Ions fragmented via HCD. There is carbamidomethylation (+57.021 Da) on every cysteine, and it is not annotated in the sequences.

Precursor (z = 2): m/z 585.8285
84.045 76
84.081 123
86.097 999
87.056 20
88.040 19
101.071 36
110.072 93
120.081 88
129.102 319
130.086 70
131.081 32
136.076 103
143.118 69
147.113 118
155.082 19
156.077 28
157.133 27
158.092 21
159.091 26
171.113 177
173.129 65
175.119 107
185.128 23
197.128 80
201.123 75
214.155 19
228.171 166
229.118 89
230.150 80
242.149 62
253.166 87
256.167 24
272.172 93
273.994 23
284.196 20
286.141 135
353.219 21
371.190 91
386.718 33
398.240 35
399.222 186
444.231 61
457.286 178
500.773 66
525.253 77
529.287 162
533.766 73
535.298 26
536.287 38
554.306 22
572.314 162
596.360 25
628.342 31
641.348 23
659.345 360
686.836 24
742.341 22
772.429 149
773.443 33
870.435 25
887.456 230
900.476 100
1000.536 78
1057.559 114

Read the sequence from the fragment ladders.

The precursor appears at m/z 585.8285 with charge 2+; its neutral mass is 1169.642 Da.

For the y series, read from the C-terminus and start from water plus a proton (19.018):
y1 175.119: +156.101 = R
y2 272.172: +97.053 = P
y4 457.286: +185.114 = a gap that fits G + K (order open)
y5 572.314: +115.028 = a gap consistent with D
y6 659.345: +87.031 = S
y7 772.429: +113.084 = L/I
y8 887.456: +115.027 = D
y9 1000.536: +113.080 = L/I
y10 1057.559: +57.023 = G
From the last y ion to the whole peptide (MH+): 113.09 = L/I

Reading from the N-terminal end, the b series starts at a proton (1.007):
b2 171.113: +170.106 = a gap that fits A + V, or G + L/I (order open)
b3 284.196: +113.083 = L/I
b4 399.222: +115.026 = D

What the steps support is LGLDLS[115.028][185.114]PR; they leave the rest open. Read L as L or I.

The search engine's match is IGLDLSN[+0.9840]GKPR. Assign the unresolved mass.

N[+0.9840] weighs 115.027, for the gap of 115.028.
GK weighs 185.116, for the gap of 185.114.
Its calculated mass is 1169.640 Da, and the precursor gives 1169.642.

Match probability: 0.99
Annotation: 175.12 y1, 272.17 y2, 457.29 y4, 572.31 y5, 659.35 y6, 772.43 y7, 386.72 y7 2+, 887.46 y8, 444.23 y8 2+, 1000.54 y9, 500.77 y9 2+, 1057.56 y10, 529.29 y10 2+, 171.11 b2, 284.20 b3, 399.22 b4, 158.09 y1-NH3, 870.44 y8-NH3, 143.12 a2, 173.13 internal-LS-CO, 201.12 internal-LS, 229.12 internal-LD, 286.14 internal-GLD, 84.08 immonium K-NH3, 86.10 immonium L/I, 88.04 immonium D